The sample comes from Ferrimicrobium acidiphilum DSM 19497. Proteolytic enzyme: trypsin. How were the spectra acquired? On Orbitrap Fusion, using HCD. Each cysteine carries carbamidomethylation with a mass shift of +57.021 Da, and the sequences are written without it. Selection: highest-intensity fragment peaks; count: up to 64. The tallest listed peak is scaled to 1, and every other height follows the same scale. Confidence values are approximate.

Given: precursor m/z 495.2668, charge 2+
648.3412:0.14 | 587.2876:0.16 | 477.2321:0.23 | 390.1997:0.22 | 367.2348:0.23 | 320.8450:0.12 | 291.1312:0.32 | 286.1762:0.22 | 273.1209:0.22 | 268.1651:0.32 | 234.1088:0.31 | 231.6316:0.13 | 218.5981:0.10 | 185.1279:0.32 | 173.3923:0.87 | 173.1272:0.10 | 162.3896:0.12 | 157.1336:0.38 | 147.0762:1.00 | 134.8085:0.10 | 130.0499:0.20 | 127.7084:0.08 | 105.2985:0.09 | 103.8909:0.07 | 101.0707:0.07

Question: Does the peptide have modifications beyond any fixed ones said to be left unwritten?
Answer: No, none.

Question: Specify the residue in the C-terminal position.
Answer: The residue is glutamine (Q).

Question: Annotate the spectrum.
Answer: 101.0707 = imm Q; 130.0499 = y1-NH3; 147.0762 = y1; 157.1336 = a2; 185.1279 = b2; 234.1088 = y2; 268.1651 = b3-H2O; 273.1209 = y3-H2O; 286.1762 = b3; 291.1312 = y3; 367.2348 = b4-H2O; 390.1997 = y4; 477.2321 = y5; 587.2876 = y6-H2O

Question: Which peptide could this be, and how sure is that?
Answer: ALTVQSVGSQ (very strong)

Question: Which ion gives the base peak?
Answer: The signal at m/z 147.0762 is annotated y1: the last residue (Q), charge 1+.